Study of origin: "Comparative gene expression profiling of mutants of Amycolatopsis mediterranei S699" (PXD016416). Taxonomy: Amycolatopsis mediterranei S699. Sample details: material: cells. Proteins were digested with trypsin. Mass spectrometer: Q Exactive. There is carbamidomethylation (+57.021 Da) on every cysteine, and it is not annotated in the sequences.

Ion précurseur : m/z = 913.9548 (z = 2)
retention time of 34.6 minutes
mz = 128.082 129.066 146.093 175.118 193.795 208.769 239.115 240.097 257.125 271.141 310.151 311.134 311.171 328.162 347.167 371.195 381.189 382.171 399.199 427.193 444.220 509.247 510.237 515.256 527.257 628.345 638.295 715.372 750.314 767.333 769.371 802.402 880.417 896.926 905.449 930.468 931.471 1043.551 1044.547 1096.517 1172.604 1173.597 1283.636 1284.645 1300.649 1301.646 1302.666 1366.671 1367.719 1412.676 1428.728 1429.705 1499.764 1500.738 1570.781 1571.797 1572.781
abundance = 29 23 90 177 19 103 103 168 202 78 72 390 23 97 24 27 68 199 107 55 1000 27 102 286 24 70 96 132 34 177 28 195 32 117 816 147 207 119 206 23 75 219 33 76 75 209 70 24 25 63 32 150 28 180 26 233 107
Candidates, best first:
1. QQAAQQELQSSLAPGDR | secure, 99%
Mods: none
Chemical formula: C74H123N25O29
Explained intensity: 70%
Species: Amycolatopsis mediterranei
Order taken from the database: G15-D16
Annotation:
  175.118 y1
  239.115 b2-H2O
  240.097 b2-NH3
  257.125 b2
  271.141 internal QAA
  310.151 b3-H2O
  311.134 b3-NH3
  328.162 b3
  347.167 y3
  371.195 internal QEL
  381.189 b4-H2O
  382.171 b4-NH3
  399.199 b4
  427.193 y4-NH3
  444.220 y4
  509.247 b5-H2O
  510.237 b5-NH3
  515.256 y5
  527.257 b5
  628.345 y6
  638.295 b6-NH3
  715.372 y7
  767.333 b7-NH3
  802.402 y8
  880.417 b8-NH3
  905.449 p-NH3(2+)
  930.468 y9
  1043.551 y10
  1172.604 y11
  1283.636 y12-NH3
  1300.649 y12
  1366.671 b13-NH3
  1428.728 y13
  1499.764 y14
  1570.781 y15